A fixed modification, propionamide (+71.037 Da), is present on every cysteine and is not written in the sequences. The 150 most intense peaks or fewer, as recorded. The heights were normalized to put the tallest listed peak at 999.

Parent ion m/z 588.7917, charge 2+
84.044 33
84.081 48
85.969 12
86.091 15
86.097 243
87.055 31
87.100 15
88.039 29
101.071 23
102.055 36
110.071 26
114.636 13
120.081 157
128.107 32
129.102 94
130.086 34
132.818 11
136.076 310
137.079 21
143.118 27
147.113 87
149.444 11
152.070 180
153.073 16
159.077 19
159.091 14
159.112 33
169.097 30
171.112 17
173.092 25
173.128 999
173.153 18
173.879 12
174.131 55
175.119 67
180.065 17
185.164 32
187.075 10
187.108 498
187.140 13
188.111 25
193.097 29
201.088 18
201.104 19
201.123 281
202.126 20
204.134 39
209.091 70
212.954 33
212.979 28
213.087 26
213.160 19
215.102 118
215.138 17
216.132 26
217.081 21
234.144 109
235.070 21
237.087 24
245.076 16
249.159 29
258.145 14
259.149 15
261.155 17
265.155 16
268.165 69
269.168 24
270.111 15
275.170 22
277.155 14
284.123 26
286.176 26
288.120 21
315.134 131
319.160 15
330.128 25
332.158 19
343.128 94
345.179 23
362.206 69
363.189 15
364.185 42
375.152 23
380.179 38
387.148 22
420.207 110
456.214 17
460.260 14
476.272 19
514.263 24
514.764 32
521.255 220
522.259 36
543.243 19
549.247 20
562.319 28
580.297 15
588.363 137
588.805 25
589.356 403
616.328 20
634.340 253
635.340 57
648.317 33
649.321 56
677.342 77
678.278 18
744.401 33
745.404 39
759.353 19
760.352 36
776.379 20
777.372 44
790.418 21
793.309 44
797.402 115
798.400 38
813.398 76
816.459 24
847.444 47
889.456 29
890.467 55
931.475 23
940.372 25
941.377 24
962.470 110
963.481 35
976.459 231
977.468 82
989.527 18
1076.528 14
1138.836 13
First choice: DVDGLN(deam)SISAGK, 95%
Modified residues: deamidation on N6; Protein: C-1-tetrahydrofolate synthase, cytoplasmic (MTHFD1, A4FUD0); Protein positions: 123-134; Residues the ladder does not order: D1-V2, S7-I8
Labelled peaks:
84.081: K-NH3 immonium
86.097: L/I immonium
87.100: L/I immonium M+1
88.039: a1
129.102: y1-H2O
130.086: y1-NH3
147.113: y1
187.108: a2
188.111: a2 M+1
204.134: y2
215.102: b2
258.145: y3-NH3
275.170: y3
330.128: b3
345.179: y4-NH3
362.206: y4
387.148: b4
562.319: y6
677.342: y7
790.418: y8
847.444: y9
962.470: y10
963.481: y10 M+1

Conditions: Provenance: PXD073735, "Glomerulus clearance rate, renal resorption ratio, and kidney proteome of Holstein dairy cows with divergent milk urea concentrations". The sample was prepared from Bos taurus. Sample conditions: strain: German Holstein; material: kidney cortex and medulla; medium: total mixed ration, 15% crude protein. Proteins were digested with trypsin. Acquisition instrument: Q Exactive HF.